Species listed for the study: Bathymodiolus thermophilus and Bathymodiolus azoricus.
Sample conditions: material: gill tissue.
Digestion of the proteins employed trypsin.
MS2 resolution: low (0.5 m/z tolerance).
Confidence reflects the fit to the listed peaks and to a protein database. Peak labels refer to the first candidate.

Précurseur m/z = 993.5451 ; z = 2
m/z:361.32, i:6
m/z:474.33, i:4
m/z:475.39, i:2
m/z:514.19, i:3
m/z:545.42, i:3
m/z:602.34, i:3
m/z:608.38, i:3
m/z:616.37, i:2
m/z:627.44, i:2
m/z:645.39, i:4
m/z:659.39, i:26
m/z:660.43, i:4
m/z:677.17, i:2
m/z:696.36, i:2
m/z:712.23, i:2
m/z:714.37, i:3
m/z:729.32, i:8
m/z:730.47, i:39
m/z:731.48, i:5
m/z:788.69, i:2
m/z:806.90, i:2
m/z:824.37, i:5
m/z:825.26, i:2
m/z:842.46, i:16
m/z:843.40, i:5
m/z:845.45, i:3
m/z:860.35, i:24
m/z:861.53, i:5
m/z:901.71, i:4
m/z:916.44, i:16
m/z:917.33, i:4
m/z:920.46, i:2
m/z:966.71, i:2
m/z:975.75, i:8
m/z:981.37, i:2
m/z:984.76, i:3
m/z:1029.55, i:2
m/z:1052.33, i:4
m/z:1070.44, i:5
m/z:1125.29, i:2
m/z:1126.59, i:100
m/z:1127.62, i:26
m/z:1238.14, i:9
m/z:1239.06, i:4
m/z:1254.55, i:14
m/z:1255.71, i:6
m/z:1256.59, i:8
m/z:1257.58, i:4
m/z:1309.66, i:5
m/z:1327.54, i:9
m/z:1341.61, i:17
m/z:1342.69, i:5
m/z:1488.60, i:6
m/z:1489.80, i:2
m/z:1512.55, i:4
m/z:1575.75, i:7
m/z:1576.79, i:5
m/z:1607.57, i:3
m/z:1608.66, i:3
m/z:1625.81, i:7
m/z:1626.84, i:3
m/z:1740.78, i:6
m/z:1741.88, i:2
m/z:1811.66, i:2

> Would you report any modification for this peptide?
None.

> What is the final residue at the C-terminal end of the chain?
Arginine [R].

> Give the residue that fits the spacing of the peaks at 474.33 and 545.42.
Gap 71.09: alanine (A), residue mass 71.04.

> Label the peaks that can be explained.
361.32 -> y3 +DAR; 474.33 -> y4 +I; 545.42 -> y5 +A; 602.34 -> y6 +G; 659.39 -> y7 +G; 730.47 -> y8 +A; 916.44 -> y9 +W; 1029.55 -> y10 +L; 1126.59 -> y11 +P; 1254.55 -> y12 +Q; 1341.61 -> y13 +S; 1488.60 -> y14 +F; 1575.75 -> y15 +S; 645.39 -> b6; 860.35 -> b8 +SQ; 1070.44 -> b10 +PL; 1256.59 -> b11 +W; 1327.54 -> b12 +A; 1512.55 -> b15 +GGA; 1625.81 -> b16 +I; 1740.78 -> b17 +D; 712.23 -> y8-H2O; 714.37 -> b7-H2O; 842.46 -> b8-H2O; 1309.66 -> b12-H2O; 660.43 -> y7 iso1; 731.48 -> y8 iso1; 861.53 -> b8 iso1; 917.33 -> y9 iso1; 1127.62 -> y11 iso1; 1255.71 -> y12 iso1; 1257.58 -> b11 iso1; 1342.69 -> y13 iso1; 1576.79 -> y15 iso1; 1626.84 -> b16 iso1; 1741.88 -> b17 iso1

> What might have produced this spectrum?
IALLSFSQPLWAGGAIDAR
Est. probability: 99%

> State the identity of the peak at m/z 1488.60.
The peak at m/z 1488.60 is assigned to y14, which represents the last 14 residues (FSQPLWAGGAIDAR), charge 1+.

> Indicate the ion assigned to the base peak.
You are looking at y11 at m/z 1126.59, which corresponds to the last 11 residues (PLWAGGAIDAR), charge 1+.

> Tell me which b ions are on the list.
b6, b8, b10, b11, b12, b15, b16 and b17.